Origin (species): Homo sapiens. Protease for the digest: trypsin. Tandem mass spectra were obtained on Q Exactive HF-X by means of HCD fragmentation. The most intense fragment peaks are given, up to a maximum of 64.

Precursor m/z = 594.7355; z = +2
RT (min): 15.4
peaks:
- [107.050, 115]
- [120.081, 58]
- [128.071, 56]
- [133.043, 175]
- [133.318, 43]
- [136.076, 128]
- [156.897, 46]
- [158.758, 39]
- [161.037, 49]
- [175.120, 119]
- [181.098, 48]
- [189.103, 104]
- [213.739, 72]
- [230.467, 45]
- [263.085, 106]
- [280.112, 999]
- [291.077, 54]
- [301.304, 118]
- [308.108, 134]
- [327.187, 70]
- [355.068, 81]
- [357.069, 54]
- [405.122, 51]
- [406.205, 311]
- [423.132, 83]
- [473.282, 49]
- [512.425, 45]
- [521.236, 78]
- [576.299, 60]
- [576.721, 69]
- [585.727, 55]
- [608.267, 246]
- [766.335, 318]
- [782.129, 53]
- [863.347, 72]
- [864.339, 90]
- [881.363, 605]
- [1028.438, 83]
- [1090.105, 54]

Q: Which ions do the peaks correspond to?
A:
- y1, 175.120
- y4, 406.205
- y5, 521.236
- y6, 608.267
- y8, 766.335
- y9, 881.363
- y10, 1028.438
- b2, 308.108
- b3, 423.132
- y9-H2O, 863.347
- y9-NH3, 864.339
- b3-H2O, 405.122
- a1, 133.043
- a2, 280.112
- precursor-H2O 2+, 585.727
- immonium F, 120.081

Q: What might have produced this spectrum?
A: C(cam)FDGTSDGSSR
Conf.: very high, 99%

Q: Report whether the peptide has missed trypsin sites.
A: Zero missed sites.

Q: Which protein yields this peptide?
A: Cartilage intermediate layer protein 1 (CILP, O75339), residues 1095 to 1105.

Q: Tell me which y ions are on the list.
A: y1, y4, y5, y6, y8, y9 and y10.